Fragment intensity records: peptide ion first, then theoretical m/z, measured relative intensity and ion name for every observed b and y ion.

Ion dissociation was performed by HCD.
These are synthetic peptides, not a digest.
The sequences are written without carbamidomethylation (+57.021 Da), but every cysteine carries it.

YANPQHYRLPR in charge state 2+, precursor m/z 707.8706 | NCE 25
175.12, 0.46 (y1)
235.11, 0.19 (b2)
272.17, 0.41 (y2)
349.15, 0.21 (b3)
385.26, 0.14 (y3)
533.80, 1.00 (y8²⁺)
590.82, 0.64 (y9²⁺)
704.42, 0.14 (y5)
711.32, 0.18 (b6)
874.38, 0.14 (b7)
1030.49, 0.16 (b8)
1143.57, 0.26 (b9)
1240.62, 0.21 (b10)

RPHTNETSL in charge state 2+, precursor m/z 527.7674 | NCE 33
132.10, 0.40 (y1)
219.13, 0.56 (y2)
254.16, 1.00 (b2)
303.66, 0.28 (b5²⁺)
368.18, 0.98 (b6²⁺)
391.22, 0.18 (b3)
418.70, 0.60 (b7²⁺)
449.72, 0.25 (y8²⁺)
462.22, 0.13 (b8²⁺)
492.27, 0.11 (b4)
606.31, 0.20 (b5)
735.35, 0.74 (b6)
801.37, 0.17 (y7)
836.40, 0.59 (b7)
923.43, 0.25 (b8)

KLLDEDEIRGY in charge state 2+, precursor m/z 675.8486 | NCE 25
182.08, 0.02 (y1)
239.10, 0.02 (y2)
242.19, 0.22 (b2)
355.27, 0.17 (b3)
395.20, 0.08 (y3)
470.30, 0.30 (b4)
508.29, 0.22 (y4)
555.26, 0.02 (y9²⁺)
556.80, 0.21 (b9²⁺)
585.31, 0.05 (b10²⁺)
599.34, 0.07 (b5)
611.80, 0.05 (y10²⁺)
637.33, 0.23 (y5)
714.37, 0.17 (b6)
752.36, 0.21 (y6)
843.41, 0.13 (b7)
881.40, 0.43 (y7)
956.49, 0.07 (b8)
996.43, 0.56 (y8)
1109.51, 1.00 (y9)
1222.59, 0.55 (y10)

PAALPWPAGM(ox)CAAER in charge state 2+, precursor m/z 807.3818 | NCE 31
169.10, 0.17 (b2)
175.12, 0.03 (y1)
240.13, 1.00 (b3)
304.16, 0.01 (y2)
353.22, 0.34 (b4)
450.27, 0.07 (b5)
489.71, 0.14 (y9²⁺)
582.75, 0.04 (y10²⁺)
606.27, 0.01 (y5)
631.28, 0.18 (y11²⁺)
636.35, 0.07 (b6)
687.82, 0.06 (y12²⁺)
810.32, 0.03 (y7)
881.36, 0.03 (y8)
978.41, 0.52 (y9)
1164.49, 0.07 (y10)
1261.55, 0.78 (y11)
1374.63, 0.02 (y12)
1445.67, 0.02 (y13)
1516.70, 0.01 (y14)